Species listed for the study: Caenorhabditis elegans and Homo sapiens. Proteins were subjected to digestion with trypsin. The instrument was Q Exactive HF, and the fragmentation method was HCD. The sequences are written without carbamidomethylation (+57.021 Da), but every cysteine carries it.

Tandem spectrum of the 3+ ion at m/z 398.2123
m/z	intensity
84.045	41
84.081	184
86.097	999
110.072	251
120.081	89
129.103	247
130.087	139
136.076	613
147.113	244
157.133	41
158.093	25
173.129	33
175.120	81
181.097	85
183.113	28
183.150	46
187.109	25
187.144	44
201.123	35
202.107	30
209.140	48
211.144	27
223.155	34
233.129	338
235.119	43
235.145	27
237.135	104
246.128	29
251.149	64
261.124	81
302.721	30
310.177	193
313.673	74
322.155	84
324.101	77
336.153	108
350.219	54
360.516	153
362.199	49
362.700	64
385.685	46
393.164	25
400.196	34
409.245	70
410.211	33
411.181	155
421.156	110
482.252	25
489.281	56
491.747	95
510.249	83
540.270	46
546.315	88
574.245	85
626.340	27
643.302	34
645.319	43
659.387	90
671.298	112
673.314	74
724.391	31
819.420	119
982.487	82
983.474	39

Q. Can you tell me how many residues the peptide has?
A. 9 residues in total.

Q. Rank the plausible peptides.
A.
* LPYCIHVYK - almost certain, 99%

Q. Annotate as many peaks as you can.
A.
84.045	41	?
84.081	184	imm. K-NH3
86.097	999	imm. L/I
110.072	251	imm. H
120.081	89	?
129.103	247	y1-H2O
130.087	139	y1-NH3
136.076	613	imm. Y
147.113	244	y1
157.133	41	?
158.093	25	?
173.129	33	?
175.120	81	?
181.097	85	?
183.113	28	?
183.150	46	a2
187.109	25	?
187.144	44	?
201.123	35	?
202.107	30	?
209.140	48	internal-HV-CO
211.144	27	b2
223.155	34	internal-IH-CO
233.129	338	internal-PY-CO
235.119	43	?
235.145	27	?
237.135	104	internal-HV
246.128	29	?
251.149	64	internal-IH
261.124	81	internal-PY
302.721	30	?
310.177	193	y2
313.673	74	?
322.155	84	?
324.101	77	internal-YC
336.153	108	?
350.219	54	internal-IHV
360.516	153	y8+++
362.199	49	?
362.700	64	?
385.685	46	?
393.164	25	?
400.196	34	internal-HVY
409.245	70	y3
410.211	33	y6++
411.181	155	internal-CIH
421.156	110	internal-PYC
482.252	25	?
489.281	56	?
491.747	95	y7++
510.249	83	internal-CIHV
540.270	46	y8++
546.315	88	?
574.245	85	internal-YCIH
626.340	27	?
643.302	34	?
645.319	43	?
659.387	90	y5
671.298	112	internal-PYCIH
673.314	74	?
724.391	31	?
819.420	119	y6
982.487	82	y7
983.474	39	?